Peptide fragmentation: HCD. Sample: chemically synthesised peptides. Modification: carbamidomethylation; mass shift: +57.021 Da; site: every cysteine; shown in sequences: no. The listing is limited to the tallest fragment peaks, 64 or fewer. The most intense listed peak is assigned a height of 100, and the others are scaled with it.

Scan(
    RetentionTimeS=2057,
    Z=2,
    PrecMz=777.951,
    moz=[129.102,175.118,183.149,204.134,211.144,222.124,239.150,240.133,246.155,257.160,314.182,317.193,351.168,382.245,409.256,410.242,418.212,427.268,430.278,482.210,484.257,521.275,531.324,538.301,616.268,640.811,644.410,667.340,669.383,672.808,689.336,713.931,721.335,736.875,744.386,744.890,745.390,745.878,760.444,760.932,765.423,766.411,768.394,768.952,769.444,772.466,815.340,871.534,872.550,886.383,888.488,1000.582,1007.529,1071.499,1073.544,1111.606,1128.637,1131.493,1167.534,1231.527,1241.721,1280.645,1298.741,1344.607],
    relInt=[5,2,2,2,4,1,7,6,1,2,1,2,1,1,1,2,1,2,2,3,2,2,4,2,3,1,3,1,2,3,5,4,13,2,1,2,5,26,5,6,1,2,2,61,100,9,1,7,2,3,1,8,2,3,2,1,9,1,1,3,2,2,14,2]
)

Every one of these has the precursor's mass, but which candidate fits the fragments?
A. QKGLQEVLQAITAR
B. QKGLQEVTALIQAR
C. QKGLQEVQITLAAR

QKGLQEVQITLAAR (C). b and y ion matches: 13 for A, 12 for B and 16 for C.

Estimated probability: 99%
Fragment annotation: 175.118 y1 | 239.150 b2-H2O | 240.133 b2-NH3 | 246.155 y2 | 257.160 b2 | 314.182 b3 | 317.193 y3 | 409.256 b4-H2O | 410.242 b4-NH3 | 427.268 b4 | 430.278 y4 | 531.324 y5 | 538.301 b5-NH3 | 644.410 y6 | 667.340 b6-NH3 | 713.931 y13 2+ | 765.423 b7-H2O | 766.411 b7-NH3 | 768.952 p-H2O 2+ | 769.444 p-NH3 2+ | 772.466 y7 | 871.534 y8 | 1000.582 y9 | 1111.606 y10-NH3 | 1128.637 y10 | 1241.721 y11 | 1298.741 y12